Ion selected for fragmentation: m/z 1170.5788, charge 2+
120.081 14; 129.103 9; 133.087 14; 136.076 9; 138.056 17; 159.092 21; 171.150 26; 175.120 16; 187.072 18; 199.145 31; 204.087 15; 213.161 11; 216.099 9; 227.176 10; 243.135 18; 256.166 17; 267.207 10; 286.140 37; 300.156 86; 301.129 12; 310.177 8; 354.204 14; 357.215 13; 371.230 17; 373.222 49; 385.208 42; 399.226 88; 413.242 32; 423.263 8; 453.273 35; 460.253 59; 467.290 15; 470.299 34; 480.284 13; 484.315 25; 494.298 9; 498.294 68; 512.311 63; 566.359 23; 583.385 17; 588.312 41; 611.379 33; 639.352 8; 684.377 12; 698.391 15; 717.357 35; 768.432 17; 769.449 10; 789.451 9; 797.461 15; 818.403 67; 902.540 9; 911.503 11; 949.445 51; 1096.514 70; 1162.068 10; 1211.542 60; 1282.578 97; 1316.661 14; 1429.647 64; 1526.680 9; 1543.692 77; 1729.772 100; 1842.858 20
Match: VVGELIWNFADFMTEQSPTR - confident
Monoisotopic mass: 2339.1256 Da
Error: +7.4 ppm
Matched intensity: 78%
Cleavages seen: 17 of 19
Protein match: Beta-glucuronidase (GUSB, P08236)
Position in protein: 581-600
Taxon: Homo sapiens
Observed mass: 2339.143 Da
Assigned peaks:
120.081 14 <imm(F)>; 129.103 9 <unassigned>; 133.087 14 <unassigned>; 136.076 9 <unassigned>; 138.056 17 <unassigned>; 159.092 21 <imm(W)>; 171.150 26 <a2>; 175.120 16 <y1>; 187.072 18 <internal GE>; 199.145 31 <b2>; 204.087 15 <unassigned>; 213.161 11 <unassigned>; 216.099 9 <internal QS>; 227.176 10 <internal LI>; 243.135 18 <internal EL>; 256.166 17 <b3>; 267.207 10 <unassigned>; 286.140 37 <internal VGE>; 300.156 86 <internal GEL>; 301.129 12 <internal WN>; 310.177 8 <unassigned>; 354.204 14 <unassigned>; 357.215 13 <a4>; 371.230 17 <unassigned>; 373.222 49 <y3>; 385.208 42 <b4>; 399.226 88 <internal VGEL>; 413.242 32 <internal GELI>; 423.263 8 <unassigned>; 453.273 35 <unassigned>; 460.253 59 <y4>; 467.290 15 <unassigned>; 470.299 34 <a5>; 480.284 13 <b5-H2O>; 484.315 25 <unassigned>; 494.298 9 <unassigned>; 498.294 68 <b5>; 512.311 63 <unassigned>; 566.359 23 <unassigned>; 583.385 17 <a6>; 588.312 41 <y5>; 611.379 33 <b6>; 639.352 8 <unassigned>; 684.377 12 <unassigned>; 698.391 15 <unassigned>; 717.357 35 <y6>; 768.432 17 <unassigned>; 769.449 10 <unassigned>; 789.451 9 <unassigned>; 797.461 15 <b7>; 818.403 67 <y7>; 902.540 9 <unassigned>; 911.503 11 <b8>; 949.445 51 <y8>; 1096.514 70 <y9>; 1162.068 10 <p-NH3^2+>; 1211.542 60 <y10>; 1282.578 97 <y11>; 1316.661 14 <unassigned>; 1429.647 64 <y12>; 1526.680 9 <unassigned>; 1543.692 77 <y13>; 1729.772 100 <y14>; 1842.858 20 <y15>

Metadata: Derived from Homo sapiens. Fragmentation mode: HCD.